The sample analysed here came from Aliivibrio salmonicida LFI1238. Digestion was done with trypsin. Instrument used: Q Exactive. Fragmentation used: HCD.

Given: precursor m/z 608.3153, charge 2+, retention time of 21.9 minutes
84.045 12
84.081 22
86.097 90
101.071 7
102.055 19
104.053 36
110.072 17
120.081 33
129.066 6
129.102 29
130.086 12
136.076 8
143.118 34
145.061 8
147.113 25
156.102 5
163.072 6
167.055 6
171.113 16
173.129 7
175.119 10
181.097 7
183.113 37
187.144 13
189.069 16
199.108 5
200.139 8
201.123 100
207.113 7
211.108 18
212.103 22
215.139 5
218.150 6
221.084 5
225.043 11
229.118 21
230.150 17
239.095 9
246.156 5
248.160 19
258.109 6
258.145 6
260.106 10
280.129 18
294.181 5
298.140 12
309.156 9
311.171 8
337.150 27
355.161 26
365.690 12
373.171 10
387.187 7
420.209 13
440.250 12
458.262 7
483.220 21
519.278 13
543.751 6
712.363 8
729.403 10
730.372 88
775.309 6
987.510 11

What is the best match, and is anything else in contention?
EVSGIPNVGDTK
Probability correct: 99%

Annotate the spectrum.
- a2, 201.123
- imm(L/I), 86.097
- y7, 730.372
- int(GI-28), 143.118
- y1-18, 129.102
- b4-18, 355.161
- y1, 147.113
- int(PN), 212.103
- imm(K-17), 84.081
- b2, 229.118
- int(PNVGD), 483.220
- a1, 102.055
- y2, 248.160
- b2-18, 211.108
- y2-18, 230.150
- int(GI), 171.113
- y5, 519.278
- y4, 420.209
- b3-18, 298.140
- y1-17, 130.086
- y7^2, 365.690
- imm(E-18), 84.045
- y10, 987.510
- b4, 373.171
- int(SG), 145.061
- y7-18, 712.363
- int(PNV), 311.171
- int(SGI), 258.145

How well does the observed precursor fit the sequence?
The calculated m/z is 608.3144, so the error is +1.5 ppm.

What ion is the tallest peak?
m/z 201.123, ion a2, the first 2 residues (EV), charge 1+, minus CO.